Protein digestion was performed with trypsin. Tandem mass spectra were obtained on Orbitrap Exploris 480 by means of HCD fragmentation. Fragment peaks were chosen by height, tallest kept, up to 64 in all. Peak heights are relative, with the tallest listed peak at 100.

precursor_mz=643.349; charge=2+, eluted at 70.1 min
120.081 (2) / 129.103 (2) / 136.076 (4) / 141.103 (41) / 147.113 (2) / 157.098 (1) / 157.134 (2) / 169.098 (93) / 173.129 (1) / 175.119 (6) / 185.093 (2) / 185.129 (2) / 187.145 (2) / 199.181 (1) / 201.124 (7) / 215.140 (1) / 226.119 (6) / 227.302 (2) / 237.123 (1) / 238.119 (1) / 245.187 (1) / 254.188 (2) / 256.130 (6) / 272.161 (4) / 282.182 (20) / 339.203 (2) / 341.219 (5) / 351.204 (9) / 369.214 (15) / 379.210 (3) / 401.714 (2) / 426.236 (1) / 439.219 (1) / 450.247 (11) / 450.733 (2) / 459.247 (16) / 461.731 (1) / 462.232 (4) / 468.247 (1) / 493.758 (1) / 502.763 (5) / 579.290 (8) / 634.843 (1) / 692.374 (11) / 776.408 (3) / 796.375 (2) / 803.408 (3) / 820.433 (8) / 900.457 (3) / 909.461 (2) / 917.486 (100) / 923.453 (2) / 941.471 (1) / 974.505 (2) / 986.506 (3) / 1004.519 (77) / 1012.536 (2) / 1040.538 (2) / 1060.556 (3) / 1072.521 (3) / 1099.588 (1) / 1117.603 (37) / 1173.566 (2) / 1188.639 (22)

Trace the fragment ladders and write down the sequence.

With m/z 643.349 and charge 2+, the precursor has a neutral mass of 1284.683 Da.

y ions in order from the C-terminus, measured from water plus a proton (19.018):
y1 175.119: +156.101 = R
y3 379.210: +204.091 = possibly F + G
y4 450.247: +71.037 = A
y5 579.290: +129.043 = E
y6 692.374: +113.084 = L/I
y7 820.433: +128.059 = Q
y8 917.486: +97.053 = P
y9 1004.519: +87.033 = S
y10 1117.603: +113.084 = L/I
y11 1188.639: +71.036 = A
Mass difference, last y ion to MH+: 97.05 = P

From a start of one proton (1.007), the b ions read from the N-terminal end:
b2 169.098: +168.091 = possibly A + P
b3 282.182: +113.084 = L/I
b4 369.214: +87.032 = S

Sequence with mass gaps: PALSPQLEA(204.091 Da)R. Mass does not tell L from I, so L stands for either.

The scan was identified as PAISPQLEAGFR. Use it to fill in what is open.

204.091: GF, 204.090 by calculation
Total: 1284.683 Da calculated, 1284.683 Da from the precursor.

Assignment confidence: 99%
Peak identities: {"y8": 917.486, "b2": 169.098, "y9": 1004.519, "a2": 141.103, "y10": 1117.603, "y11": 1188.639, "b3": 282.182, "y8++": 459.247, "b4": 369.214, "y4": 450.247, "y6": 692.374, "b4-H2O": 351.204, "y5": 579.290, "y7": 820.433, "internal IS": 201.124, "internal PQ": 226.119, "y1": 175.119, "a4": 341.219, "y9++": 502.763, "internal AIS": 272.161, "y7-NH3": 803.408, "y8-NH3": 900.457, "y9-H2O": 986.506, "y3": 379.210, "internal SP": 185.093, "internal AI-CO": 157.134, "y8-NH3++": 450.733, "internal PQL": 339.203, "a3": 254.188, "Imm-F": 120.081, "y7-H2O++": 401.714, "internal AI": 185.129, "internal PQLE": 468.247, "y10-H2O": 1099.588, "internal IS-CO": 173.129, "internal ISPQ": 426.236, "y9-H2O++": 493.758, "prec-NH3++": 634.843, "internal SP-CO": 157.098}